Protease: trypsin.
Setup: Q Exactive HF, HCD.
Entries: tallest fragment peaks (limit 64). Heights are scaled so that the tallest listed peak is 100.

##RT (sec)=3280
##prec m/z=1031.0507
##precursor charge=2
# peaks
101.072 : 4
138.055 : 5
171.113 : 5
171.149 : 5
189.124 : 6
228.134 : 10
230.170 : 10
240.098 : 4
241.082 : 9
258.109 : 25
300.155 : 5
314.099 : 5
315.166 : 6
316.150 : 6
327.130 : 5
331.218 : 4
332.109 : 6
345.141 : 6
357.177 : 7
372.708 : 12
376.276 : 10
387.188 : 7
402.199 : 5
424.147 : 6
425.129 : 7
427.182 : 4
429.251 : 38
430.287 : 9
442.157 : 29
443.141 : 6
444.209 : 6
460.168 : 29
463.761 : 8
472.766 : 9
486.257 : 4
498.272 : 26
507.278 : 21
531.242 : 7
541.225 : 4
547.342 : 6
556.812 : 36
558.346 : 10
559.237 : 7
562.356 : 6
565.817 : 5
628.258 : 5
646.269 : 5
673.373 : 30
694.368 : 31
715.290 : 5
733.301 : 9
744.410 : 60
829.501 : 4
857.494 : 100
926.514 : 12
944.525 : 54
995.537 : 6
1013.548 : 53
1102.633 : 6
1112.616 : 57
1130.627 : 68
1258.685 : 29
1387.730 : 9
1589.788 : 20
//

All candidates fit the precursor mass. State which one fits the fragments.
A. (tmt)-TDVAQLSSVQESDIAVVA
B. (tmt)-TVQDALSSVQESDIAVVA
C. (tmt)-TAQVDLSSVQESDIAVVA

Option B, (tmt)-TVQDALSSVQESDIAVVA. A count of matched b and y ions gives 9 for A, 12 for B and 9 for C.

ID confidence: 99%
Fragment annotation: 189.124 = y2 | 331.218 = b1 | 430.287 = b2 | 558.346 = b3 | 673.373 = b4 | 744.410 = b5 | 857.494 = b6 | 944.525 = b7 | 1130.627 = b9 | 1258.685 = b10 | 1387.730 = b11 | 1589.788 = b13 | 171.113 = y2-18 | 926.514 = b7-18 | 1013.548 = b8-18 | 1112.616 = b9-18 | 829.501 = a6 | 1102.633 = a9 | 228.134 = VQ internal | 240.098 = QE-18 internal | 258.109 = QE internal | 300.155 = DAL internal | 314.099 = ESD-18 internal | 315.166 = SVQ internal | 316.150 = SDI internal | 327.130 = QES-18 internal | 332.109 = ESD internal | 345.141 = QES internal | 357.177 = VQE internal | 387.188 = DALS internal | 402.199 = SSVQ internal | 444.209 = SVQE internal | 460.168 = QESD internal | 101.072 = Q immonium | 230.170 = cleaved tag